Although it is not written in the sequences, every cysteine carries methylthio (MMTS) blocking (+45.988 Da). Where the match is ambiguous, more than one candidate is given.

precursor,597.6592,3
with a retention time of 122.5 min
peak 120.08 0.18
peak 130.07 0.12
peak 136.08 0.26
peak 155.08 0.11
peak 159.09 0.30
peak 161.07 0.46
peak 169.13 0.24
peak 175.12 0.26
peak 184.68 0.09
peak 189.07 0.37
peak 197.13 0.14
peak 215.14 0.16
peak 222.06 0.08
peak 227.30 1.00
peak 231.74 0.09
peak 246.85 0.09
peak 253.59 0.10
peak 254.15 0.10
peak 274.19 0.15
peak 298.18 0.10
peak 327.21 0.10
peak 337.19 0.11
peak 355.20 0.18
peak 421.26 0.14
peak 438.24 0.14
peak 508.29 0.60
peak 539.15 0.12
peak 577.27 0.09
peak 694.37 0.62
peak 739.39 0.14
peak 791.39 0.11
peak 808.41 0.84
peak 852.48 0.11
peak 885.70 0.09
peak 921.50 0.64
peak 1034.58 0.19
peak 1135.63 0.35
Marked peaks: 175.12 = y1 | 274.19 = y2 | 421.26 = y3 | 508.29 = y4 | 694.37 = y5 | 808.41 = y6 | 921.50 = y7 | 1034.58 = y8 | 1135.63 = y9 | 189.07 = b2 | 791.39 = y6-NH3 | 739.39 = b8-H2O | 852.48 = b9-H2O | 161.07 = a2 | 155.08 = int. GP | 169.13 = int. PV-CO | 197.13 = int. PV | 215.14 = int. LT | 254.15 = int. GPV | 298.18 = int. PVT | 355.20 = int. TGPV | 120.08 = imm. F | 159.09 = imm. W
Peptide candidates: {"GMLTGPVTILNWSFVR": "99%"}
Calculated mass: 1789.9549 Da | Mass error: +0.5 ppm | Bonds covered: 10 of 15 | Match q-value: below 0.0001 | Residues whose order the peaks leave open: G1-M2, L3-V7

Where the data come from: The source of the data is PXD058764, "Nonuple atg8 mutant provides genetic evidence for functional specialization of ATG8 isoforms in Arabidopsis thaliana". Sample: Arabidopsis thaliana. Sample conditions: strain: Col-0; material: seedlings, 7-day-old; extract: streptavidin pull-down of biotinylated proteins, on-bead trypsin digest. Protein cleavage by trypsin. For these measurements the instrument was Orbitrap Exploris 480 and fragmentation was done by HCD.